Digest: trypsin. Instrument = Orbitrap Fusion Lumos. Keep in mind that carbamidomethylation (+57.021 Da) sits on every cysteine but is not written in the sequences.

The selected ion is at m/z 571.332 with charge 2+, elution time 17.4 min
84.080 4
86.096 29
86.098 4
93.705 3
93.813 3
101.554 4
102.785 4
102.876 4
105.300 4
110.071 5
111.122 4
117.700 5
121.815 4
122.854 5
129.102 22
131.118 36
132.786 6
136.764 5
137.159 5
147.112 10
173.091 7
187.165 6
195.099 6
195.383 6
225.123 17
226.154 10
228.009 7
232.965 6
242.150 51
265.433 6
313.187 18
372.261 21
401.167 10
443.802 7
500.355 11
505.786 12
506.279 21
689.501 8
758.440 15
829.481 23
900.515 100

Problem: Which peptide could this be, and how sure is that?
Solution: LQAAEEKPKK
Assignment confidence: almost certain

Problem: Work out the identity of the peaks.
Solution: 84.080 immonium K-NH3; 86.096 immonium L/I; 129.102 y1-H2O; 147.112 y1; 225.123 b2-NH3; 226.154 internal-KP; 242.150 b2; 313.187 b3; 372.261 y3; 401.167 internal-AAEE; 500.355 y4; 505.786 y9-H2O 2+; 506.279 y9-NH3 2+; 758.440 y6; 829.481 y7; 900.515 y8

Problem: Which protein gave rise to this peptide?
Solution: C4-type zinc ribbon domain-containing protein (CTM62_03245, A0A2D3L5U3), residues 251 to 260 (shared; other genes: 4).

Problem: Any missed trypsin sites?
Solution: The chain stayed uncut after K9, which makes 1.

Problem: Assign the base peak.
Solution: The signal at m/z 900.515 is annotated y8: the last 8 residues (AAEEKPKK), charge 1+.

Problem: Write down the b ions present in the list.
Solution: b2 and b3.